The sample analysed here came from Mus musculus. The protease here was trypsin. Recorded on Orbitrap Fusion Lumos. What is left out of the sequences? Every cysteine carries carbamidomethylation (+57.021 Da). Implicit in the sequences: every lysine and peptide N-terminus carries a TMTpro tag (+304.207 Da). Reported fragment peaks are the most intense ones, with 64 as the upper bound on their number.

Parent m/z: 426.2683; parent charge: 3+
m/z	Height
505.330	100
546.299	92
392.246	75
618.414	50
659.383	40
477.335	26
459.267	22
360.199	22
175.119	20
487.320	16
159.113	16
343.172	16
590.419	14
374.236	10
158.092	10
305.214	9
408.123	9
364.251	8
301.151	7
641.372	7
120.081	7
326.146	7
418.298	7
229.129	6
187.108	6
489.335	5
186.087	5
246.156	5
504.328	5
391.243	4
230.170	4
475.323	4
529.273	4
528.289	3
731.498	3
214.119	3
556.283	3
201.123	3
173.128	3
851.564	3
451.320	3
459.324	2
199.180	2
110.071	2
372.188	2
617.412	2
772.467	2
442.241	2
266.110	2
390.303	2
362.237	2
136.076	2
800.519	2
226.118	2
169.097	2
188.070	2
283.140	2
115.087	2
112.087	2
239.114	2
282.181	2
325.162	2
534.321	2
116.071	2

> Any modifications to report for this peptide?
No reportable modification.

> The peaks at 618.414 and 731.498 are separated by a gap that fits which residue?
The interval measures 113.084 and matches leucine or isoleucine (L/I), residue mass 113.084.

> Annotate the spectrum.
175.119 → y1+
246.156 → y2+
360.199 → y3+
459.267 → y4+
546.299 → y5+
659.383 → y6+
772.467 → y7+
392.246 → b1+
505.330 → b2+
618.414 → b3+
731.498 → b4+
158.092 → y1-NH3+
229.129 → y2-NH3+
343.172 → y3-NH3+
442.241 → y4-NH3+
528.289 → y5-H2O+
529.273 → y5-NH3+
641.372 → y6-H2O+
487.320 → b2-H2O+
800.519 → b5-H2O+
364.251 → a1+
477.335 → a2+
590.419 → a3+
159.113 → int SV-CO
169.097 → int SV-H2O
173.128 → int LS-CO
186.087 → int NA
187.108 → int SV
201.123 → int LS
214.119 → int VN
283.140 → int SVN-H2O
301.151 → int SVN
372.188 → int SVNA
112.087 → immonium R-NH3
305.214 → cleaved tag

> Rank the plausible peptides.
{"SLLLSVNAR": "confident, 99%"}

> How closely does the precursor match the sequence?
Using the theoretical m/z of 426.2685, one obtains an error of -0.4 ppm.

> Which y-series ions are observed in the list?
y1, y2, y3, y4, y5, y6 and y7.